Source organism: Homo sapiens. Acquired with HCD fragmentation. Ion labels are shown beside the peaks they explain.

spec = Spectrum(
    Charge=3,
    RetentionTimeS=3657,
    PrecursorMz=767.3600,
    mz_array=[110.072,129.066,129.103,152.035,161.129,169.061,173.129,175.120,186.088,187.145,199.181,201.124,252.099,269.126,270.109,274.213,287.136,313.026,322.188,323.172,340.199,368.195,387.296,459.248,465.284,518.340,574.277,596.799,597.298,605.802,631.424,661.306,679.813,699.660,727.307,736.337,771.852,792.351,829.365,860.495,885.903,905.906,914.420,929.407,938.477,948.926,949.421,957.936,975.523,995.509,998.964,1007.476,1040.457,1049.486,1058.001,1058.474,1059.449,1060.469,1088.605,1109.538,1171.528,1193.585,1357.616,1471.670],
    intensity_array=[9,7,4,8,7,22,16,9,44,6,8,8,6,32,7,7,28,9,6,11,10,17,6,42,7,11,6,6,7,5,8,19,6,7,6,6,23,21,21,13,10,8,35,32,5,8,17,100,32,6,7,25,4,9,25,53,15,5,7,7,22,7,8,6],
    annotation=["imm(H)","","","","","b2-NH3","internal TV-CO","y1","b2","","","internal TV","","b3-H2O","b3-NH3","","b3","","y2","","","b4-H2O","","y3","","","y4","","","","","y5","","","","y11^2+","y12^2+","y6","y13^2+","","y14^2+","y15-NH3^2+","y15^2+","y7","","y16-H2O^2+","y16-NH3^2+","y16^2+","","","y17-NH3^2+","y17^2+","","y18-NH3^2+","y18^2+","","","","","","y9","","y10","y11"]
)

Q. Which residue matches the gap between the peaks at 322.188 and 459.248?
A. The residue matching the gap of 137.060 is histidine (H), residue mass 137.059.

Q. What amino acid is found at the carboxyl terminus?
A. It is arginine (R).

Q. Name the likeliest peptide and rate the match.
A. GQTVSGLDANWLEHMSDHFR - 0.99

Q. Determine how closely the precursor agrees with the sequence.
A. The deviation from the calculated m/z of 767.3553 is +6.1 ppm.